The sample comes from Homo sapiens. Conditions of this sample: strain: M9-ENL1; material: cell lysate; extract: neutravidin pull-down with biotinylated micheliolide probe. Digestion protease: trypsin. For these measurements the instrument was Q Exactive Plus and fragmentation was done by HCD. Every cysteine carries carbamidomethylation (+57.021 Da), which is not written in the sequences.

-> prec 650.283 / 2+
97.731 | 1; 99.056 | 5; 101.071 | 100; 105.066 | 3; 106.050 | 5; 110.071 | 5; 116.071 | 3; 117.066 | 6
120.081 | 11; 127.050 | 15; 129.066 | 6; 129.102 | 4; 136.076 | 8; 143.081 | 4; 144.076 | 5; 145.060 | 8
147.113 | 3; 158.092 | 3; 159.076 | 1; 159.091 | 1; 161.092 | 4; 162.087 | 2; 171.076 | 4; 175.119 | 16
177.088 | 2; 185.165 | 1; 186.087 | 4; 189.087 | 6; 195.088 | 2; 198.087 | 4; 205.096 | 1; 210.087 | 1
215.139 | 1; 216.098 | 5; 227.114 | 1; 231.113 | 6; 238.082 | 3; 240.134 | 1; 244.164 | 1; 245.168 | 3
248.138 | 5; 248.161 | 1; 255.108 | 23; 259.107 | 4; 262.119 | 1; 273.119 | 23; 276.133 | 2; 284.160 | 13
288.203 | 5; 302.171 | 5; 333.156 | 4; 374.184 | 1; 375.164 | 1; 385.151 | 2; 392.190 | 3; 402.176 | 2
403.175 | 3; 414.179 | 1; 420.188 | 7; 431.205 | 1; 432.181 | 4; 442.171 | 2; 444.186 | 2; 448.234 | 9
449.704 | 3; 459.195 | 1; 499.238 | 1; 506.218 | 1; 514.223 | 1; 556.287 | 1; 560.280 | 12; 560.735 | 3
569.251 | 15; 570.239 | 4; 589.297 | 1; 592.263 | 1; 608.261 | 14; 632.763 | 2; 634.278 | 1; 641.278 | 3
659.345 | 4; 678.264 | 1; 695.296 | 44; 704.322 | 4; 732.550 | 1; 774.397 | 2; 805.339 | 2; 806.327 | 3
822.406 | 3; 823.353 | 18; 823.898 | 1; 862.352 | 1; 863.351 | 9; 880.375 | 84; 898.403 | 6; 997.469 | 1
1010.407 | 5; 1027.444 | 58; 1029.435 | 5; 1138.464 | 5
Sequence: GSQFGQSCCLR - 99%
Calculated monoisotopic mass: 1298.5496 Da
Share of listed intensity explained: 73%
Bonds covered: 9 of 10
Fragment ions: immonium Q (101.071), a2 (117.066), immonium F (120.081), b2-H2O (127.050), b2 (145.060), y1-NH3 (158.092), y1 (175.119), internal GQ (186.087), internal SQ-H2O (198.087), internal FG (205.096), internal SQ (216.098), internal QF-CO (248.138), b3-H2O (255.108), b3 (273.119), internal QF (276.133), y2 (288.203), internal QFG (333.156), a4 (392.190), b4-H2O (402.176), y6-H2O++ (403.175), b4 (420.188), y3-NH3 (431.205), y7-NH3++ (432.181), y3 (448.234), b5-H2O (459.195), y8++ (514.223), y9-H2O++ (569.251), y4 (608.261), p-H2O++ (641.278), y5-NH3 (678.264), y5 (695.296), y6-H2O (805.339), y6-NH3 (806.327), y6 (823.353), y7-NH3 (863.351), y7 (880.375), y8-NH3 (1010.407), y8 (1027.444)